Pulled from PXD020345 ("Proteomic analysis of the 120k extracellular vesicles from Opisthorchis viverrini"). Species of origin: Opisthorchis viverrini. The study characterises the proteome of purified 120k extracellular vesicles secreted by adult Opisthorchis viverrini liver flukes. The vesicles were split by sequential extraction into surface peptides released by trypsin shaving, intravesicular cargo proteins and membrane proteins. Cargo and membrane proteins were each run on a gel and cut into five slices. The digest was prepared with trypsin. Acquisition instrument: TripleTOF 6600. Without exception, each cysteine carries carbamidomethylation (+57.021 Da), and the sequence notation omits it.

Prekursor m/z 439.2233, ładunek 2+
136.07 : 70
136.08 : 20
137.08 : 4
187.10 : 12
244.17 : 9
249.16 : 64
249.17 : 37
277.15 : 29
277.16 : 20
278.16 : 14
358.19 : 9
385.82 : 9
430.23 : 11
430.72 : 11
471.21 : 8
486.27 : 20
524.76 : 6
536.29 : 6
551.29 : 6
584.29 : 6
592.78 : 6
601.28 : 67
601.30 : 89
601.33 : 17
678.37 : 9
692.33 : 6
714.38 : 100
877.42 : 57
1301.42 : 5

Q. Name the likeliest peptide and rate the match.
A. {"YLDQNPK": "99%"}

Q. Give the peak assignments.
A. imm. Y = 136.07, imm. Y 13C = 137.08, y2 = 244.17, a2 = 249.16, b2 = 277.15, precursor-18^2 = 430.23, precursor-17^2 = 430.72, y4 = 486.27, y5-17 = 584.29, y5 = 601.30, y6 = 714.38

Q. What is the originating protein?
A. HAD superfamily hydrolase, 5'-nucleotidase (T265_12547, A0A075A352), residues 171 to 177.